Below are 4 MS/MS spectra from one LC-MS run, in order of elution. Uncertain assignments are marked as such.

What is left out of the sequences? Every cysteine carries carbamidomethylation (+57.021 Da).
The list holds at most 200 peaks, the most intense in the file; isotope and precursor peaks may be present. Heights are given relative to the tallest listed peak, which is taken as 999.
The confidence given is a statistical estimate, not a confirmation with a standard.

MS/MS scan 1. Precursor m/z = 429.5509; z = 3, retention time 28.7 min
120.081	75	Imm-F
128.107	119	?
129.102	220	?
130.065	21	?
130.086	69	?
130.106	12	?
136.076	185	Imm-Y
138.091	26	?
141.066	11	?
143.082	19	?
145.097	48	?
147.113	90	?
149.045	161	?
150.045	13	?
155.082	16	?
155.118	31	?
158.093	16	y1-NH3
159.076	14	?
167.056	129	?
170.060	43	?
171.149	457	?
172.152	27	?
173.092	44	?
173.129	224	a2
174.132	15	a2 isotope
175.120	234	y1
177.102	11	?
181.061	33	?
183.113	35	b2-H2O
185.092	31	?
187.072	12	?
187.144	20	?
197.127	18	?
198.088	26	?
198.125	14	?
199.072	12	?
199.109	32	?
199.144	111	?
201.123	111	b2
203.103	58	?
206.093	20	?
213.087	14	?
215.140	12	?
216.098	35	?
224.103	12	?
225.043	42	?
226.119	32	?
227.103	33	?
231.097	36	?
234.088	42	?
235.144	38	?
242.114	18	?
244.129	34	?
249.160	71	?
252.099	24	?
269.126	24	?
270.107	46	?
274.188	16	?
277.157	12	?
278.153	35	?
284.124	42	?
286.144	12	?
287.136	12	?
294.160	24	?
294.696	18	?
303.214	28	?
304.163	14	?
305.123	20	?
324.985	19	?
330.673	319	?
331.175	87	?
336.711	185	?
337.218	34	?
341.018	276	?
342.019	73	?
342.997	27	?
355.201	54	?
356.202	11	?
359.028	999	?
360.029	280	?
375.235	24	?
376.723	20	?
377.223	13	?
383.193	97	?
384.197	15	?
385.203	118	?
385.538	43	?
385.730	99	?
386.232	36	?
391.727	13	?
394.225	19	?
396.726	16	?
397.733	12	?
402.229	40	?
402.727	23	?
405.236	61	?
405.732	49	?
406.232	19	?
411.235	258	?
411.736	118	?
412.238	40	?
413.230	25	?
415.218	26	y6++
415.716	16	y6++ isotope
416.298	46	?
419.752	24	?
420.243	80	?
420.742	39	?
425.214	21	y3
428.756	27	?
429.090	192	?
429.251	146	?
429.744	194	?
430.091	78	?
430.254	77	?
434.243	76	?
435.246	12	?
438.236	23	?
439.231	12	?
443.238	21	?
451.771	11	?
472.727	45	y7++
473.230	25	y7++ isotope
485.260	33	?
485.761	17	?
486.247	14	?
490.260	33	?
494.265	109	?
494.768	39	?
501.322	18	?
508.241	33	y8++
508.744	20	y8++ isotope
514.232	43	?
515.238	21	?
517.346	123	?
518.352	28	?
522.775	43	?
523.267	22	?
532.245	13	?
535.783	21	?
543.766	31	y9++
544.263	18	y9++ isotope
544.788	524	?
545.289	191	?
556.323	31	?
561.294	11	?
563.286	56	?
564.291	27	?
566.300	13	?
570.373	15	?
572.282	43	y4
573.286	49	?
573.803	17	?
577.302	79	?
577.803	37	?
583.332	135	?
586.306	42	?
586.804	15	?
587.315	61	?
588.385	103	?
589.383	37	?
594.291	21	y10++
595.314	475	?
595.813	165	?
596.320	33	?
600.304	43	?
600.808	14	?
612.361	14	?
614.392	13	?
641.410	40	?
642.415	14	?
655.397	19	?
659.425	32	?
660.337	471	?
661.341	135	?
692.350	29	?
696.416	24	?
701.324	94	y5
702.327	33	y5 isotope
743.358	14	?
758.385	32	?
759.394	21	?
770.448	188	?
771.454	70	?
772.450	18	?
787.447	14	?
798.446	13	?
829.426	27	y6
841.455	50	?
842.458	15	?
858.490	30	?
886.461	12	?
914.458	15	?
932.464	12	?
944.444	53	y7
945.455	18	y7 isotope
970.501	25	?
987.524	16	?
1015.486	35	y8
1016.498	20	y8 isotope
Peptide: VTAAN(deam)KEFSYR
Probability: 0.90
Chemical formula: C57H87N15O19
Calculated monoisotopic mass: 1285.6303 Da
Intensity explained: 11%
Protein match: Thyroxine-binding globulin (LOC127375470, A0A8P4KNY5)
Taxon: Dicentrarchus labrax
Residues the ladder does not order: S9-Y10

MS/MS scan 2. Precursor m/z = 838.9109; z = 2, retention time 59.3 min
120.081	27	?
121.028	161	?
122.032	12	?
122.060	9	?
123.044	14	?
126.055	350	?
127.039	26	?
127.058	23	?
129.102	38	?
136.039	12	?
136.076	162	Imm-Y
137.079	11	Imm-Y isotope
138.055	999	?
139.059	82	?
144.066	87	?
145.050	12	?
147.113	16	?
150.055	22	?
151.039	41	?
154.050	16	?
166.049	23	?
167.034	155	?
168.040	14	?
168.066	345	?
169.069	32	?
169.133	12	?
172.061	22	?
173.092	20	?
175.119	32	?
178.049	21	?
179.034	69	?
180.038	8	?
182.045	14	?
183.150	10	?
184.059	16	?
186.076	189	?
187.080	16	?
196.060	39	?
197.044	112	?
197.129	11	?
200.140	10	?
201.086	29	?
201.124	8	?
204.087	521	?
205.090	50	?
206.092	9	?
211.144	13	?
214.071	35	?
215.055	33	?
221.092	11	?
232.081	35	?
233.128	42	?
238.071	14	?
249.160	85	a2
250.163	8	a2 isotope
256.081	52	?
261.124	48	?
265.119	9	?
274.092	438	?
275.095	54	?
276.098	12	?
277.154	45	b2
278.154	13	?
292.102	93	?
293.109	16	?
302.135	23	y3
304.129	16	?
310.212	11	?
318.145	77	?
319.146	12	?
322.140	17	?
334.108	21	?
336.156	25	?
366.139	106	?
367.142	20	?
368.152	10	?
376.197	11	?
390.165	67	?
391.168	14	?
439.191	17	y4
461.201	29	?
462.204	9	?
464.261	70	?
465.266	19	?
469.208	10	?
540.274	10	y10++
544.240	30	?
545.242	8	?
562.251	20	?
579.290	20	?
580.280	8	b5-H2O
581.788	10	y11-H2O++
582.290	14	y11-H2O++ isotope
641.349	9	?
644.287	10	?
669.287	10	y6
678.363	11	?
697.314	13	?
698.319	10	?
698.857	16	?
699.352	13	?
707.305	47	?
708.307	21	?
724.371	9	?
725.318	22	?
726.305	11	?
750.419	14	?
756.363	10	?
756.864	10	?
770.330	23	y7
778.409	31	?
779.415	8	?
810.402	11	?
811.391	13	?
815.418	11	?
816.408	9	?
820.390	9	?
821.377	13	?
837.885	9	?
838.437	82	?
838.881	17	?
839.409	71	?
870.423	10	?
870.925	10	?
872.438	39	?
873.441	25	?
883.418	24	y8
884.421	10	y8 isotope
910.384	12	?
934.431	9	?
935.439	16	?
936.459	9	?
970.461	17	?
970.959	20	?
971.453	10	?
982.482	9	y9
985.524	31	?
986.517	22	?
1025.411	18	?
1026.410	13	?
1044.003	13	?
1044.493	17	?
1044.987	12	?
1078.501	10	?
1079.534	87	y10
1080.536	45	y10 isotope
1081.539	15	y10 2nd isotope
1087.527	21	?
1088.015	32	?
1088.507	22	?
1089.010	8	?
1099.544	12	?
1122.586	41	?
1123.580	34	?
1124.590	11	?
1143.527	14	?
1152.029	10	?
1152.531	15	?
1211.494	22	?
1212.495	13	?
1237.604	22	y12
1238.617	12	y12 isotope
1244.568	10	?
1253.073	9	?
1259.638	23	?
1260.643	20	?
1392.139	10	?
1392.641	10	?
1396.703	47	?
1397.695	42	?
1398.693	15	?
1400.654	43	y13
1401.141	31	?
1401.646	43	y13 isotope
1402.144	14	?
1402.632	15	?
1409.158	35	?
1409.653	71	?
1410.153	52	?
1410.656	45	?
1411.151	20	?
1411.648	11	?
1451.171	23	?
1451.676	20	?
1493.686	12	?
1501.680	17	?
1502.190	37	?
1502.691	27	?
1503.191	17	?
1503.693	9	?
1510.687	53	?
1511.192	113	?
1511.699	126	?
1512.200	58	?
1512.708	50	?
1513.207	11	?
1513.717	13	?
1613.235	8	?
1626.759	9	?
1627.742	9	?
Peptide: YLYGTPVITTEHPEG
Probability: 0.65

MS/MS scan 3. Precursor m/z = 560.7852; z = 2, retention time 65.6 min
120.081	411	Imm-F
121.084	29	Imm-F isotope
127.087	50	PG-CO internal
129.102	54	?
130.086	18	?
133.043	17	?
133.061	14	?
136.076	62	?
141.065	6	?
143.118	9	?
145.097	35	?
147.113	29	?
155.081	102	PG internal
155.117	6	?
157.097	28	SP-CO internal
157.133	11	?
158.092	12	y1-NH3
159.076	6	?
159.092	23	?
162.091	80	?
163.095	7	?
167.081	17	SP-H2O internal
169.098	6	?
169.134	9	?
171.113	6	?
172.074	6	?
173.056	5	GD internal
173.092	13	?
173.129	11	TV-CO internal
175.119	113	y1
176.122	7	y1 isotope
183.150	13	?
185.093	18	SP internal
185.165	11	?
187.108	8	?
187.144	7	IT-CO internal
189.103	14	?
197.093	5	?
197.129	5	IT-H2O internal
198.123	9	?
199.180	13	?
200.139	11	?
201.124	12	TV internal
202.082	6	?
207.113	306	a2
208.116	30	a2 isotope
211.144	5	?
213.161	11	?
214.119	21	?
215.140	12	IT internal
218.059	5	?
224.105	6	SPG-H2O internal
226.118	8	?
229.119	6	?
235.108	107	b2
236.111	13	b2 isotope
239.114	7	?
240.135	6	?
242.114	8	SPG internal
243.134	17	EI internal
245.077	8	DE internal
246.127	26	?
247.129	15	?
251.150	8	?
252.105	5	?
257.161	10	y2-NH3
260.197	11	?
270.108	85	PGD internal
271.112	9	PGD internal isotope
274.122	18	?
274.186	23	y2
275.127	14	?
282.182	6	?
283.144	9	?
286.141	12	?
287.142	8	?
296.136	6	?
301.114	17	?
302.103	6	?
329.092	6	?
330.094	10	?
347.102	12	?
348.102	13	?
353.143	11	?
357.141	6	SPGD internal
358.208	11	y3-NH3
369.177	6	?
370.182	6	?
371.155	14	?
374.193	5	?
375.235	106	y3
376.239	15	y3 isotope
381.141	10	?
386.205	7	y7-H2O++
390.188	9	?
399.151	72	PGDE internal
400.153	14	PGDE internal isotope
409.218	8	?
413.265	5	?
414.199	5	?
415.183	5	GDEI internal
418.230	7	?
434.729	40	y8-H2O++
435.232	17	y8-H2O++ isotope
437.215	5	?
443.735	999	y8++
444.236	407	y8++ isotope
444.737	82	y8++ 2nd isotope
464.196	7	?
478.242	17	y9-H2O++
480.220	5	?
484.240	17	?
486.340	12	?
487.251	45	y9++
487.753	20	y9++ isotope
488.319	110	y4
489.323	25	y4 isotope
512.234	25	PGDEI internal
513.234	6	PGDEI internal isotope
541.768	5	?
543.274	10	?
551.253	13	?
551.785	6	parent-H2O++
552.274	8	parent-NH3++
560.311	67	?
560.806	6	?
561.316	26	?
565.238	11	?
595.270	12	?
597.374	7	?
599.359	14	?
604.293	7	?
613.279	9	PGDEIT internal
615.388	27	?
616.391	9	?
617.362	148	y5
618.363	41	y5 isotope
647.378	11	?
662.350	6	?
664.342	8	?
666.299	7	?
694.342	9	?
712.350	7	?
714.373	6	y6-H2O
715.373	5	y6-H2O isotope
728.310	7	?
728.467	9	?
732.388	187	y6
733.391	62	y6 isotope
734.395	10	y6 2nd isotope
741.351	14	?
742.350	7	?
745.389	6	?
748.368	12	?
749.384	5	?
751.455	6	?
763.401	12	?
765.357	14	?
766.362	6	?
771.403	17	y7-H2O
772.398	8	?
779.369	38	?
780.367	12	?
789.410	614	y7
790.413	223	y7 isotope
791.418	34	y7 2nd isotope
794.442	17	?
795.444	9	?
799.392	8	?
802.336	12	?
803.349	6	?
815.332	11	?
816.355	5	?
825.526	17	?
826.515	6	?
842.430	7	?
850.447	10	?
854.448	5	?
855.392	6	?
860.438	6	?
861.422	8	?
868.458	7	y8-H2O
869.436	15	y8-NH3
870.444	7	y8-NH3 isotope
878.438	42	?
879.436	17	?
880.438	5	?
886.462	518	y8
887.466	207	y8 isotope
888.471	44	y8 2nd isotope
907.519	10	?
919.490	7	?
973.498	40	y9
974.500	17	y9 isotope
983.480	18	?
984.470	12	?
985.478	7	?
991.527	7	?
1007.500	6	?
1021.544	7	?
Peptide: FSPGDEITVR
Probability: 0.99
Chemical formula: C49H77N13O17
Calculated monoisotopic mass: 1119.5560 Da
Intensity explained: 78%
Protein match: Sushi domain-containing protein (A0A8C4NNZ1)
Taxon: Dicentrarchus labrax
Residues the ladder does not order: none

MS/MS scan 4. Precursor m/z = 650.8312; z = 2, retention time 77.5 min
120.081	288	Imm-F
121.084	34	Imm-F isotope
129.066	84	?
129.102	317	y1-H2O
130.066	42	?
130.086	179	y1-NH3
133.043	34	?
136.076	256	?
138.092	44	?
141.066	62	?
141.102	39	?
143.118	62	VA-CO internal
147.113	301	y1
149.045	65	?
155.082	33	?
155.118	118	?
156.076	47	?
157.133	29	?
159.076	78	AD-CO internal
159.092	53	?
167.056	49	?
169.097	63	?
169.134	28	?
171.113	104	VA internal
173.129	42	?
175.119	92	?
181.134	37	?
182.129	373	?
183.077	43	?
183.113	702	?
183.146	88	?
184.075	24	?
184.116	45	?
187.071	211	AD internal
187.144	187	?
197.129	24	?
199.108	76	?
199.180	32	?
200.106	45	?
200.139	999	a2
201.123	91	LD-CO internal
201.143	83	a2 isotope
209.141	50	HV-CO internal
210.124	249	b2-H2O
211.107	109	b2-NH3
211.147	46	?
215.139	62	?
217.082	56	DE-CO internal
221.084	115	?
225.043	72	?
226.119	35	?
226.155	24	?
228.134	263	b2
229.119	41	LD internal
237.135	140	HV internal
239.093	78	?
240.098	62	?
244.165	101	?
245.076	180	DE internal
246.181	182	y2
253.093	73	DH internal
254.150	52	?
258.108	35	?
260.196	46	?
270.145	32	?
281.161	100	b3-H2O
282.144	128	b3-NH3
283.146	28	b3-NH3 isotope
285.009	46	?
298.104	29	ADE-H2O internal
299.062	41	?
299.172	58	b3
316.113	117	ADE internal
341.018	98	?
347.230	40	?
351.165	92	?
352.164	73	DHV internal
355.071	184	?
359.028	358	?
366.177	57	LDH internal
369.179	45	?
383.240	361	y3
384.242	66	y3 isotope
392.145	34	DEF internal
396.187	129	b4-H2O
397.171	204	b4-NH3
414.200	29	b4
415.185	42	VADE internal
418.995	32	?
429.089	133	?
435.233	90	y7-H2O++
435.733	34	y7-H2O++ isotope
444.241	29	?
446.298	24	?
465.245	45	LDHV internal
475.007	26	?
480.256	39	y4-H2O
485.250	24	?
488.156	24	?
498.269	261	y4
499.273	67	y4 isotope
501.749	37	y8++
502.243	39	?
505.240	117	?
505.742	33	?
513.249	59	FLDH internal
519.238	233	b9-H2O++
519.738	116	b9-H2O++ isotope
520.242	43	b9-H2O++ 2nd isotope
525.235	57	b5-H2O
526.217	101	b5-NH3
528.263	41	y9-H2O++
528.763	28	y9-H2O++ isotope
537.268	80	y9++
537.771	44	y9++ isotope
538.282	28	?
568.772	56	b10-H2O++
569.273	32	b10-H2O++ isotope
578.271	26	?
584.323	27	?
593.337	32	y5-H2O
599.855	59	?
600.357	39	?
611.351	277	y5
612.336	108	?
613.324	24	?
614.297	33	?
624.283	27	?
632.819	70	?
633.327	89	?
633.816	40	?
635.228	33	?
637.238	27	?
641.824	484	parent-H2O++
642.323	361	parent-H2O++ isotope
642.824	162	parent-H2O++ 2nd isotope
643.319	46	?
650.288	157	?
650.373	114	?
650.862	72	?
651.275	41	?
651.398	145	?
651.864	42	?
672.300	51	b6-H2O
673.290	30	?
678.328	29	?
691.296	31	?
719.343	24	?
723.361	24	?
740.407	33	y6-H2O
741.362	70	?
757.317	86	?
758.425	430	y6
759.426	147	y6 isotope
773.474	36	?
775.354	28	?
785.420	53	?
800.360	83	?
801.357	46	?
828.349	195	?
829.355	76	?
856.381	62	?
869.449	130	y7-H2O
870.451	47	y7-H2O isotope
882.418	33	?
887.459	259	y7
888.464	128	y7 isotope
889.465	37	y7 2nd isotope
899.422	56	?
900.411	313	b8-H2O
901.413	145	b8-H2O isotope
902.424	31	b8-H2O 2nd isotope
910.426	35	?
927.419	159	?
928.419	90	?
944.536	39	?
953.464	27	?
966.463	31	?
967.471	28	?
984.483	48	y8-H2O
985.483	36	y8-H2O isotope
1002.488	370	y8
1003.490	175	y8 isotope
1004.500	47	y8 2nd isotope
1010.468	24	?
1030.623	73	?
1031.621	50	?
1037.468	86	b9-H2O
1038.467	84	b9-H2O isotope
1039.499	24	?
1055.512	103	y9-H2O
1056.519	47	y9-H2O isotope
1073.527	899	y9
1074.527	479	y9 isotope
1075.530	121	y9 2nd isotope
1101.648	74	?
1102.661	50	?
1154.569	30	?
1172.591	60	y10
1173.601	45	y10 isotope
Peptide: QVADEFLDHVK
Probability: 0.99
Chemical formula: C58H89N15O19
Calculated monoisotopic mass: 1299.6459 Da
Intensity explained: 61%
Protein match: Complement component C9 (A0A8C4F532)
Taxon: Dicentrarchus labrax
Residues the ladder does not order: none

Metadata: organism=Dicentrarchus labrax. Protein cleavage by trypsin. Instrument: Orbitrap Exploris 480.